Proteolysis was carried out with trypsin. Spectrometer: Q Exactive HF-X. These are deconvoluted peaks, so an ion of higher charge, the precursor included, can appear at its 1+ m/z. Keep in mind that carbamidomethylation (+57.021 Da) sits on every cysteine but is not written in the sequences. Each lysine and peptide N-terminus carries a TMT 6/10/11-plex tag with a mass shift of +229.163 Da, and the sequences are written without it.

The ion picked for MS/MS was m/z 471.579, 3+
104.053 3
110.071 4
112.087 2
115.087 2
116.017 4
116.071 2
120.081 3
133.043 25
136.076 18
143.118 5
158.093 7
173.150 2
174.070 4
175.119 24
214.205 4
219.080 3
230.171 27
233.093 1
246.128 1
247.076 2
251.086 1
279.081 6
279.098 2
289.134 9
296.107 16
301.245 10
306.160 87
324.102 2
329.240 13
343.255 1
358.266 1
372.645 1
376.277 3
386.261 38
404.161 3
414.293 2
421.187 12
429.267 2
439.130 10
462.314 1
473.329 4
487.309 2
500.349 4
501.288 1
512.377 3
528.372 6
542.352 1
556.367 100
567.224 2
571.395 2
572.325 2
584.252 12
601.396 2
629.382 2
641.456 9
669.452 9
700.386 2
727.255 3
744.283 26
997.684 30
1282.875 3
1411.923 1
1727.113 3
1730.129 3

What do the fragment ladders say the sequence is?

A precursor at m/z 471.579 with charge 3+ means a neutral mass of 1411.715 Da.

Beginning at water plus a proton (19.018), read the y ions from the C-terminus:
y1 175.119: +156.101 = R
y2 306.160: +131.041 = M
y3 421.187: +115.027 = D
y4 584.252: +163.065 = Y
y5 744.283: +160.031 = C(+57.02)
MH+ exceeds the last y ion by 668.44, corresponding to a gap, not read here

b series, reading in from the N-terminus, initial value a proton (1.007):
b1 329.240: +328.233 = V with the terminal +229.16
b2 386.261: +57.021 = G
b4 556.367: +170.106 = possibly A + V, or G + L/I (order not shown)
b5 669.452: +113.085 = L/I

What the steps support is VG{170.106}LCYDMR; they leave the rest open. L stands for leucine or isoleucine, which have the same mass.

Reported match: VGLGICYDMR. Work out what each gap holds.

170.106 = LG (calculated 170.106)
Peptide mass: 1411.715 Da (calculated).

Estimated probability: 99%
Fragment matches: imm M (104.053), imm R-NH3 (112.087), imm C(cam) (133.043), imm Y (136.076), y1-NH3 (158.093), y1 (175.119), int DM-CO (219.080), whole tag (230.171), int DM (247.076), int YD (279.098), y2-NH3 (289.134), int CY-CO (296.107), a1 (301.245), y2 (306.160), int CY (324.102), b1 (329.240), a2 (358.266), y5++ (372.645), b2 (386.261), y3-NH3 (404.161), y3 (421.187), int CYD (439.130), a4 (528.372), b4 (556.367), y4-NH3 (567.224), y4 (584.252), a5 (641.456), b5 (669.452), y5-NH3 (727.255), y5 (744.283)